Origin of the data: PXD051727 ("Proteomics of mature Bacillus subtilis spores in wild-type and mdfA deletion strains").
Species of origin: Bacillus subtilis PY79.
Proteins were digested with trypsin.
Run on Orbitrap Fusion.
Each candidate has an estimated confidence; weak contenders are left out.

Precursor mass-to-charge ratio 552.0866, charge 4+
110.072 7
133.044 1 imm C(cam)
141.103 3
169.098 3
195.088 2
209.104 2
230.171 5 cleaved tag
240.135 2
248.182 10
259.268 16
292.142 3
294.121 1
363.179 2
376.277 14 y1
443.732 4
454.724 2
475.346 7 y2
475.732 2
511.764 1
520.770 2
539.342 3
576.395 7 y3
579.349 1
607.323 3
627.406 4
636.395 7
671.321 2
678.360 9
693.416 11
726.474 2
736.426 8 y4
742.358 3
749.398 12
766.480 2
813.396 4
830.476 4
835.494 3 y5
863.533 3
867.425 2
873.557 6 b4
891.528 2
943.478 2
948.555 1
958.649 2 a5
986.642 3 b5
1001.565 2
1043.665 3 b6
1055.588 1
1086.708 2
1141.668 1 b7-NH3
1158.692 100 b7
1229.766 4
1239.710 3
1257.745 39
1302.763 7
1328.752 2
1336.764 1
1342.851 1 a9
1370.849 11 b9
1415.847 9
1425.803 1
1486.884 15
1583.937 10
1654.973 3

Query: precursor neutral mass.
2204.317 Da, obtained as 4 × (m/z − 1.00728).

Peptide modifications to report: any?
Yes. To report: a TMT 6/10/11-plex tag on the N-terminus, a TMT 6/10/11-plex tag on K1, carbamidomethylation on C11 and a TMT 6/10/11-plex tag on K14.

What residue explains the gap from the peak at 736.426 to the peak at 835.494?
That is a gap of 99.068, so it matches valine (V) (residue mass 99.068).

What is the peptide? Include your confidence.
1. (+229.16)-K(+229.16)TANIGDVIVC(+57.02)TVK(+229.16) 99%

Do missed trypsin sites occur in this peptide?
missed=1; after K1.